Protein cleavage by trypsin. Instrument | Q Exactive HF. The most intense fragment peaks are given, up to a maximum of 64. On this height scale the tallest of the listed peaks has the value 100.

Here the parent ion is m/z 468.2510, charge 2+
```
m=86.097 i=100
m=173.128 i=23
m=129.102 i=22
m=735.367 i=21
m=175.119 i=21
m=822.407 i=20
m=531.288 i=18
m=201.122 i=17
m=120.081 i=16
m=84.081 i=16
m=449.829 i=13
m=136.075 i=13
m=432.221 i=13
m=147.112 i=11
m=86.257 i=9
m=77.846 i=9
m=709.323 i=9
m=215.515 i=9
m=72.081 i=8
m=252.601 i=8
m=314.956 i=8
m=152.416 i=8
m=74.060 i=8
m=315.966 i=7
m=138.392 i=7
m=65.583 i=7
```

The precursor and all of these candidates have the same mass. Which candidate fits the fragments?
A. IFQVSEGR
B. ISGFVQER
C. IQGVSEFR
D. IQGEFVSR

B, which is ISGFVQER.

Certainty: secure
Peak annotations:
- V immonium, 72.081
- L/I immonium, 86.097
- F immonium, 120.081
- a2, 173.128
- y1, 175.119
- b2, 201.122
- y3, 432.221
- y4, 531.288
- y6, 735.367
- y7, 822.407